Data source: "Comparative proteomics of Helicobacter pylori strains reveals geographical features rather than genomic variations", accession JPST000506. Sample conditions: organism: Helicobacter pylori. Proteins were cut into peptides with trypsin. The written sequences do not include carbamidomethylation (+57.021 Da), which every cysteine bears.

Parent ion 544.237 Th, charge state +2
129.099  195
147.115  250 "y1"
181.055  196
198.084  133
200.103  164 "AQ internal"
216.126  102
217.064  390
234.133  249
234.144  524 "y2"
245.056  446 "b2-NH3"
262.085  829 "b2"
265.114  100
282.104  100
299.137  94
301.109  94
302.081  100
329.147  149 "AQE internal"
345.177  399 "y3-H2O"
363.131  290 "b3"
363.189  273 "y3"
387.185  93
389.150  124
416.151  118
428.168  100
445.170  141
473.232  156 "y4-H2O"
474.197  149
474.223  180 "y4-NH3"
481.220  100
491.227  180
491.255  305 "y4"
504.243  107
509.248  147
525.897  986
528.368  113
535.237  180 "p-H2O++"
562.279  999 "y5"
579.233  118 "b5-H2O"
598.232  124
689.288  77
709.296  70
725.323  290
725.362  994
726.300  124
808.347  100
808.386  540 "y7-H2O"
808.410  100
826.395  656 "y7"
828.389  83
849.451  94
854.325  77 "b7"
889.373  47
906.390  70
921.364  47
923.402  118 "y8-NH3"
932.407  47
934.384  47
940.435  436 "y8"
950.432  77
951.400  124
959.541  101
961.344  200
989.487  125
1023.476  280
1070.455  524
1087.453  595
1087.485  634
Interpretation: M[Oxidation]NTYAQESK - confident
Mods: oxidation on M1 | Formula: C44H70N12O18S | Calculated monoisotopic mass: 1086.4652 Da | Intensity explained: 44% | Backbone bonds with an ion: 8 of 8 | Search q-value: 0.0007 | Organism: Helicobacter pylori | Neutral mass: 1086.459 Da